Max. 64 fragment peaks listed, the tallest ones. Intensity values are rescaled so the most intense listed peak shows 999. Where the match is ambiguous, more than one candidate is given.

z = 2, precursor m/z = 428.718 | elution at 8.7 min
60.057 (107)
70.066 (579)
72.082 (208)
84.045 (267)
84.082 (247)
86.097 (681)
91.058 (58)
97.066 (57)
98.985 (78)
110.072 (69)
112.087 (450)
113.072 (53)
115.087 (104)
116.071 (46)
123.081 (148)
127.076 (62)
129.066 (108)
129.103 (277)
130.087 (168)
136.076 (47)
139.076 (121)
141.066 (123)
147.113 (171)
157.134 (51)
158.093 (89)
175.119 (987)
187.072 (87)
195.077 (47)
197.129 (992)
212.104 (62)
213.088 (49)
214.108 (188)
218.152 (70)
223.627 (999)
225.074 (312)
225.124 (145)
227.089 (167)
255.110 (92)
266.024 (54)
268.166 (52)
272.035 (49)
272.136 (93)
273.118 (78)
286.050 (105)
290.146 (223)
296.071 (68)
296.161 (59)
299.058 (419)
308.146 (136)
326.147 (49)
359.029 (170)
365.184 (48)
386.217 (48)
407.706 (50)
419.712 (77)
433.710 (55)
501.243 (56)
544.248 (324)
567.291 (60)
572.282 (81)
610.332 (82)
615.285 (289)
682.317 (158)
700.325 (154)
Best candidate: [Gln->pyro-Glu]-QLADRDR [very likely, 90%]
Chemical formula: C34H57N13O13
Explained intensity: 45%
Cleavages seen: 4 of 6
Protein: Putative Outer membrane protein, OmpA/MotB family (NITMOv2_0198, A0A0K2G6R5)
Measured neutral mass: 855.421 Da
Peaks accounted for: 175.119 -> y1; 290.146 -> y2; 225.124 -> b2; 296.161 -> b3; 567.291 -> b5; 682.317 -> b6; 158.093 -> y1-NH3; 272.136 -> y2-H2O; 273.118 -> y2-NH3; 544.248 -> y4-NH3; 615.285 -> y5-NH3; 308.146 -> y5-NH3++; 84.045 -> a1; 197.129 -> a2; 268.166 -> a3; 419.712 -> parent-H2O++; 187.072 -> int(AD); 86.097 -> imm(L/I); 112.087 -> imm(R-NH3)

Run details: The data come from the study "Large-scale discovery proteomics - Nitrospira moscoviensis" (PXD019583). Sample organism: Nitrospira moscoviensis. Conditions of this sample: strain: M-1; genome: NZ_CP011801.1; material: cells; medium: NOB mineral salts medium with nitrite; setting: membrane bioreactor, steady state; extract: membrane protein fraction (DDM solubilised). Proteins were digested with trypsin. Acquired on Q Exactive.